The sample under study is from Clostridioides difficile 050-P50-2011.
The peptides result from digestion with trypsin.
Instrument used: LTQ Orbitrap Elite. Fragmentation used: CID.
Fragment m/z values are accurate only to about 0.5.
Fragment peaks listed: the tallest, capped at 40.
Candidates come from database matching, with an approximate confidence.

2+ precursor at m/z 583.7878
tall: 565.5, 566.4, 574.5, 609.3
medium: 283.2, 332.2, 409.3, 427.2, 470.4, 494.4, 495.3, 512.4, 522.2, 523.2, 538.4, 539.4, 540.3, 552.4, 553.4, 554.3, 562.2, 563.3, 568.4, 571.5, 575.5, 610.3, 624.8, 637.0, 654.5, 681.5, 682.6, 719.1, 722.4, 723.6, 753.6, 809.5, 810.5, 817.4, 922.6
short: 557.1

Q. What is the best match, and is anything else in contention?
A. EDLSINYANK
Match probability: 99%

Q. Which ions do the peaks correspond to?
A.
y3	332.2
b4-H2O	427.2
y4	495.3
b5-H2O	540.3
precursor-H2O 2+	574.5
y5	609.3
y5 isotope	610.3
y6	722.4
y6 isotope	723.6
y7	809.5
y7 isotope	810.5
b7-H2O	817.4
y8	922.6

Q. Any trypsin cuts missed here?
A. The peptide contains none.